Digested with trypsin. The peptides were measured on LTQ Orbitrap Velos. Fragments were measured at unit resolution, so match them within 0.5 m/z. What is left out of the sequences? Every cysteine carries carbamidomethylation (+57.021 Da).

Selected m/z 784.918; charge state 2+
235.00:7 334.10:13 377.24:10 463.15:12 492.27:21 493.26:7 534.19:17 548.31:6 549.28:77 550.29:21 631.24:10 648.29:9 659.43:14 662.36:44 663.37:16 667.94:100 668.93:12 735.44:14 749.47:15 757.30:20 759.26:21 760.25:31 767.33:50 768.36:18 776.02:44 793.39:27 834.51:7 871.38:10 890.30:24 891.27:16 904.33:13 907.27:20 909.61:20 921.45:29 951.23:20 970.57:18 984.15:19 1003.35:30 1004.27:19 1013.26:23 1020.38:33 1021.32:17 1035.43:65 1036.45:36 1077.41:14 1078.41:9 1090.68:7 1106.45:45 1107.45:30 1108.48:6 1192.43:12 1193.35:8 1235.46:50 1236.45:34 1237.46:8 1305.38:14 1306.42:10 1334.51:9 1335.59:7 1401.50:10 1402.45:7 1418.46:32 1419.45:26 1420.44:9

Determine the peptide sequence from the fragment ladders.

Since the precursor at m/z 784.918 has charge 2+, its neutral mass is 1567.821 Da.

Beginning at water plus a proton (19.018), read the y ions from the C-terminus:
y 377.24: +358.22 = residues left unassigned
y 492.27: +115.03 = D
y 549.28: +57.01 = G
y 662.36: +113.08 = L/I
y 793.39: +131.03 = M
y 921.45: +128.06 = K/Q
y 1035.43: +113.98 = N
y 1106.45: +71.02 = A
y 1235.46: +129.01 = E
y 1334.51: +99.05 = V
Gap from the last y ion to MH+: 234.32 = a gap that could be A + Y, or F + S, or H + P, or M(+15.99) + S

b series from the N-terminal end, starting value H+ (1.007):
b2 235.00: +233.99 = a gap that could be A + Y, or F + S, or H + P, or M(+15.99) + S
b3 334.10: +99.10 = V
b4 463.15: +129.05 = E
b5 534.19: +71.04 = A
b6 648.29: +114.10 = N
b8 907.27: +258.98 = a gap that could be C(+57.02) + V, or K/Q + M
b9 1020.38: +113.11 = L/I
b10 1077.41: +57.03 = G
b11 1192.43: +115.02 = D
b12 1305.38: +112.95 = L/I
b13 1418.46: +113.08 = L/I
Final b -> MH+ less water: 132.36 = residues left unassigned

From these steps alone: (233.99 Da)VEAN(K/Q)MLGDLL(132.36 Da). Mass does not tell L from I, so L stands for either.

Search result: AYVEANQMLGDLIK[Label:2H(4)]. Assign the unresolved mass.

The gap of 233.99 is AY, calculated 234.100.
The gap of 132.36 is K[Label:2H(4)], calculated 132.120.
Its calculated mass is 1567.822 Da, and the precursor gives 1567.821.

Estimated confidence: 99%
Fragment assignments:
m/z 235.00: b2
m/z 334.10: b3
m/z 377.24: y3
m/z 463.15: b4
m/z 492.27: y4
m/z 493.26: y4 M+1
m/z 534.19: b5
m/z 549.28: y5
m/z 550.29: y5 M+1
m/z 631.24: b6-NH3
m/z 648.29: b6
m/z 662.36: y6
m/z 663.37: y6 M+1
m/z 667.94: y12^2+
m/z 749.47: y13^2+
m/z 759.26: b7-NH3
m/z 776.02: p-H2O^2+
m/z 793.39: y7
m/z 890.30: b8-NH3
m/z 891.27: b8-NH3 M+1
m/z 907.27: b8
m/z 921.45: y8
m/z 1003.35: b9-NH3
m/z 1004.27: b9-NH3 M+1
m/z 1020.38: b9
m/z 1021.32: b9 M+1
m/z 1035.43: y9
m/z 1036.45: y9 M+1
m/z 1077.41: b10
m/z 1078.41: b10 M+1
m/z 1106.45: y10
m/z 1107.45: y10 M+1
m/z 1192.43: b11
m/z 1193.35: b11 M+1
m/z 1235.46: y11
m/z 1236.45: y11 M+1
m/z 1305.38: b12
m/z 1306.42: b12 M+1
m/z 1334.51: y12
m/z 1335.59: y12 M+1
m/z 1401.50: b13-NH3
m/z 1402.45: b13-NH3 M+1
m/z 1418.46: b13
m/z 1419.45: b13 M+1